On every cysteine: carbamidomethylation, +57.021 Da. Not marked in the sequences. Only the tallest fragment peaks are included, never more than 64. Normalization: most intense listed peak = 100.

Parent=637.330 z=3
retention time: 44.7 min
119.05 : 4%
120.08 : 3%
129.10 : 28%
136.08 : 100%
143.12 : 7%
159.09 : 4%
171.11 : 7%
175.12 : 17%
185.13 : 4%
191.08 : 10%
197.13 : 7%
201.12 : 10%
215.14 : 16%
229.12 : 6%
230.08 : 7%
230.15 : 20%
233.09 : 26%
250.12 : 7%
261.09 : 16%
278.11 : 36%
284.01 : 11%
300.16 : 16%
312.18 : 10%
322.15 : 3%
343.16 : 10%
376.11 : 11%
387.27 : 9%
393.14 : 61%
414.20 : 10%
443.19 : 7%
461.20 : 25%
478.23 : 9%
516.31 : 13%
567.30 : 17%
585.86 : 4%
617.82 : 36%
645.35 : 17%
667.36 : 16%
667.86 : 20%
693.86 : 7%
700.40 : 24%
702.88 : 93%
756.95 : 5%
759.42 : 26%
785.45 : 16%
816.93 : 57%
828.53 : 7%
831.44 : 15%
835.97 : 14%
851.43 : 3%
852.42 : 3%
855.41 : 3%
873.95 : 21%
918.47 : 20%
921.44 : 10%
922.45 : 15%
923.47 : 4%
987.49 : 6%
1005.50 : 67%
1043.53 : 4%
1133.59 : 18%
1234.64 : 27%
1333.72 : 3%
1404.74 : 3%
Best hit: YNDIAVTKSSWEELVR
Assignment confidence: fairly confident
Modifications: none
Elemental formula: C85H132N22O28
Intensity explained: 75%
Cleavages seen: 14 of 15
Protein: Ubiquitin carboxyl-terminal hydrolase 25 (USP25, Q9UHP3)
Position in protein: 623-638
Organism: Homo sapiens
Neutral mass: 1908.968 Da
Residues the ladder does not order: L14-V15
Assignments: 136.08 imm Y, 143.12 internal AV-CO, 159.09 imm W, 171.11 internal AV, 175.12 y1, 185.13 internal IA, 201.12 internal VT, 229.12 internal DI, 230.08 internal ND, 230.15 internal TK, 250.12 a2, 261.09 b2-NH3, 278.11 b2, 300.16 internal DIA, 343.16 internal NDI, 376.11 b3-NH3, 387.27 y3, 393.14 b3, 414.20 internal NDIA, 516.31 y4, 567.30 y9 2+, 617.82 y10 2+, 645.35 y5, 667.36 y11 2+, 667.86 y11 2+ iso1, 702.88 y12 2+, 759.42 y13 2+, 816.93 y14 2+, 831.44 y6, 873.95 y15 2+, 918.47 y7, 987.49 y8-H2O, 1005.50 y8, 1133.59 y9, 1234.64 y10, 1333.72 y11, 1404.74 y12

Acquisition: The biological material was derived from Homo sapiens. The protease here was trypsin. Ions fragmented via HCD.